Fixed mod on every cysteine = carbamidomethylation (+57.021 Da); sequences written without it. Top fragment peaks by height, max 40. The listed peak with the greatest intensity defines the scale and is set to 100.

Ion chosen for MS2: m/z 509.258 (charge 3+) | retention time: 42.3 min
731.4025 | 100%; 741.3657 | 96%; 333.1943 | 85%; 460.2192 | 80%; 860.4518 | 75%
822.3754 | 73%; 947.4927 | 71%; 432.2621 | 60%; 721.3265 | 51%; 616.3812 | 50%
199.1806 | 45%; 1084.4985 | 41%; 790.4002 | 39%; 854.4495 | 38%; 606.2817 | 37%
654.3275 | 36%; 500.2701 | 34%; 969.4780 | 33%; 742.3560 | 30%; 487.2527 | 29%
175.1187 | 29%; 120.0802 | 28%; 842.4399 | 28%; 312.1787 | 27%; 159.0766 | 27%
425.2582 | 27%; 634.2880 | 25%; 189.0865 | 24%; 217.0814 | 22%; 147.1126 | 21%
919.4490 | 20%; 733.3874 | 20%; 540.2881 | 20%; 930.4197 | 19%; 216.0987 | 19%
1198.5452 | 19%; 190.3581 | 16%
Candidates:
#1 LLTNDDLSNDIHR, 99%
Mods: none; Theoretical neutral mass: 1524.7532 Da; Matched intensity: 27%; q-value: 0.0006; From protein: 25-hydroxycholesterol 7-alpha-hydroxylase (Cyp7b1, Q63688); Species: Rattus norvegicus
Assignments:
175.12,y1
199.18,a2
312.18,y2
425.26,y3
540.29,y4
654.33,y5
741.37,y6
854.45,y7
969.48,y8
1084.50,y9
1198.55,y10

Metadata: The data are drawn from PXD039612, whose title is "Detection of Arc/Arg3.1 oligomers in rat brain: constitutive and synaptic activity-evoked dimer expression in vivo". This sample is of Rattus norvegicus origin. Digest: trypsin. The instrument in this experiment was Orbitrap Exploris 480; ions were fragmented by HCD.